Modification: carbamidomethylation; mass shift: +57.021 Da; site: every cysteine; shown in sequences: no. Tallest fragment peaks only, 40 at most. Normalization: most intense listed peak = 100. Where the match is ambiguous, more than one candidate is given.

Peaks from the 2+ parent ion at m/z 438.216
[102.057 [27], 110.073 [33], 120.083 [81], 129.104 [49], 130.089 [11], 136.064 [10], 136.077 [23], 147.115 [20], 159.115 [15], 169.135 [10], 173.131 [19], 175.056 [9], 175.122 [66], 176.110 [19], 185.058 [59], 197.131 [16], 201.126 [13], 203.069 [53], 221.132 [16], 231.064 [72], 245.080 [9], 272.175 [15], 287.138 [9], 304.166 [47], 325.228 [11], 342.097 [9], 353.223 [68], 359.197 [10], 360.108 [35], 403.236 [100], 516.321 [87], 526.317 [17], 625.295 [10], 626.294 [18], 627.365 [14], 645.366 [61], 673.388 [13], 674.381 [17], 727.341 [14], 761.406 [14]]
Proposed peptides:
1) DDELVER (99%)
Explained intensity: 48% | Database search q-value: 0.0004 | Observed mass: 874.417 Da | Order not shown by the fragments: none
Matched peaks:
[102.057 [27] immonium E, 110.073 [33] ?, 120.083 [81] ?, 129.104 [49] ?, 130.089 [11] ?, 136.064 [10] ?, 136.077 [23] ?, 147.115 [20] ?, 159.115 [15] ?, 169.135 [10] ?, 173.131 [19] ?, 175.056 [9] ?, 175.122 [66] y1, 176.110 [19] ?, 185.058 [59] ?, 197.131 [16] ?, 201.126 [13] ?, 203.069 [53] a2, 221.132 [16] ?, 231.064 [72] b2, 245.080 [9] int(DE), 272.175 [15] ?, 287.138 [9] y2-NH3, 304.166 [47] y2, 325.228 [11] ?, 342.097 [9] b3-H2O, 353.223 [68] ?, 359.197 [10] ?, 360.108 [35] b3, 403.236 [100] y3, 516.321 [87] y4, 526.317 [17] ?, 625.295 [10] ?, 626.294 [18] ?, 627.365 [14] ?, 645.366 [61] y5, 673.388 [13] ?, 674.381 [17] ?, 727.341 [14] ?, 761.406 [14] ?]

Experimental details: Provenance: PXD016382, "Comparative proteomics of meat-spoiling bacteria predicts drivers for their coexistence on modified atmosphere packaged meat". Sample details: material: bacterial cells; medium: meat simulation medium; time: exponential growth phase. Peptides were generated by digestion with trypsin. Fragmentation: HCD; instrument: Q Exactive HF-X.